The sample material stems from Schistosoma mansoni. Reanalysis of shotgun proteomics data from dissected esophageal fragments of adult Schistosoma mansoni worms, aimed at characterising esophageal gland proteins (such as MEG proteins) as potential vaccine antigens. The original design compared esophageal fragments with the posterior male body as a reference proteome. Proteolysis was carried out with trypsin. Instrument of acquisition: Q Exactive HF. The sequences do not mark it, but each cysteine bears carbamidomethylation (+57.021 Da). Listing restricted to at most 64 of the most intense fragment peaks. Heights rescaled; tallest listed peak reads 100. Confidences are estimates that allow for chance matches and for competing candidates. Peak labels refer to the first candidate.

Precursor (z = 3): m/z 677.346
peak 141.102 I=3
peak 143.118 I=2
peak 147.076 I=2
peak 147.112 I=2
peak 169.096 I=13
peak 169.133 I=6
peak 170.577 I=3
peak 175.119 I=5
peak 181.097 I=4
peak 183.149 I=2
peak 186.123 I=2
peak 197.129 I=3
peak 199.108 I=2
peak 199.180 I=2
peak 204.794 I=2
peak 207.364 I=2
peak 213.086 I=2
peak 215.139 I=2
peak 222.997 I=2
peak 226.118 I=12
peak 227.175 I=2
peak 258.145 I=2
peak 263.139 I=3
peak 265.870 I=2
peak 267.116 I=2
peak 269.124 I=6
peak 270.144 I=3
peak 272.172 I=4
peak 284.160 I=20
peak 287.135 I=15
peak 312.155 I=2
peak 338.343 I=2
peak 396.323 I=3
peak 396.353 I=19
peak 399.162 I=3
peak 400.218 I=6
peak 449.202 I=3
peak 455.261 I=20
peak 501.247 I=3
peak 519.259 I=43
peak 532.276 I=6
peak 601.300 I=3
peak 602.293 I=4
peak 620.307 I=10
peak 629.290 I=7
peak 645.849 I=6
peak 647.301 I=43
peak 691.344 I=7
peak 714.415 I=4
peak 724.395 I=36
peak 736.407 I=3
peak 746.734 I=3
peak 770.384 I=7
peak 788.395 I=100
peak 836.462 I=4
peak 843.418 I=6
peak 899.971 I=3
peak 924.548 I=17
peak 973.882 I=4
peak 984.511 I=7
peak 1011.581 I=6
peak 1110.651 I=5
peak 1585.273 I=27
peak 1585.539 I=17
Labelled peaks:
* 147.112 = y1
* 519.259 = y4
* 620.307 = y5
* 691.344 = y6
* 788.395 = y7
* 984.511 = y9
* 287.135 = b3
* 400.218 = b4
* 258.145 = y2-NH3
* 455.261 = y4-CH4SO
* 501.247 = y4-H2O
* 602.293 = y5-H2O
* 724.395 = y7-CH4SO
* 770.384 = y7-H2O
* 269.124 = b3-H2O
* 270.144 = internal-PAT
* 312.155 = internal-DPV
* 449.202 = internal-YGID
* 532.276 = internal-PTYGI
* 647.301 = internal-PTYGID
Best match: ASQLPTYGIDPVPATPM[+15.9949]QK
Confidence: probable
PTMs: oxidation on M17 | Elemental formula: C90H144N22O29S | Explained intensity: 57% | Measured neutral mass: 2029.016 Da | Residues the ladder does not order: A1-Q3, P5-D10, P11-V12, P16-Q18